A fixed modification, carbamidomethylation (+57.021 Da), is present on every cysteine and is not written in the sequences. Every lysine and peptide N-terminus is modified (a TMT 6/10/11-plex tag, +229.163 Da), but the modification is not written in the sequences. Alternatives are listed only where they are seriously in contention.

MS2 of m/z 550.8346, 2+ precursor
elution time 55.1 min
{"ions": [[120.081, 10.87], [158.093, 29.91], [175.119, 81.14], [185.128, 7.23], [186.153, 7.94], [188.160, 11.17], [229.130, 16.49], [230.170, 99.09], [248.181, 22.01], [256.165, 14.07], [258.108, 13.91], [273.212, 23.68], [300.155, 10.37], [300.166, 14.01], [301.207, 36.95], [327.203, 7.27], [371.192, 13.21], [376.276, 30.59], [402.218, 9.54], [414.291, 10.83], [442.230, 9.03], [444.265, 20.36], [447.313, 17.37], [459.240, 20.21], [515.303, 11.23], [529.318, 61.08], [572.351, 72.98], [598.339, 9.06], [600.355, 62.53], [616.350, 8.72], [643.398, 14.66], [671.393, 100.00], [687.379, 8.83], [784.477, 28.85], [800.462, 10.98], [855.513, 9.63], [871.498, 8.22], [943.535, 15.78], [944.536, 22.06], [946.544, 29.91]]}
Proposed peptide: AIDAALAAR
Confidence: secure, 99%
Modifications: only the fixed ones
Elemental formula: C45[13C]4H86N13[15N]O14
Mass error: -0.5 ppm
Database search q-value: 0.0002
Precursor neutral mass: 1099.655 Da
Residues the ladder does not order: none
Annotated peaks:
y1-NH3 158.093
y1 175.119
int. AL 185.128
y2-NH3 229.130
cleaved tag 230.170
int. AAL 256.165
int. DAA 258.108
a1 273.212
int. IDA 300.155
y3-NH3 300.166
b1 301.207
int. AALA 327.203
int. IDAA 371.192
b2 414.291
b3 529.318
y6 572.351
b4 600.355
a5 643.398
b5 671.393
y7 687.379
b6 784.477
y8 800.462
b7 855.513

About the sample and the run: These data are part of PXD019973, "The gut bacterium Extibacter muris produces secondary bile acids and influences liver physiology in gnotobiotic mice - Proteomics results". The sample originates from Mus musculus. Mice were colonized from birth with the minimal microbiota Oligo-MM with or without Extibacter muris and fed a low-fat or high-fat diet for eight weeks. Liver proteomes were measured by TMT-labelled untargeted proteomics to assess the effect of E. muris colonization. Sample details: material: liver. Digested with trypsin. What were the spectra measured on? Q Exactive HF.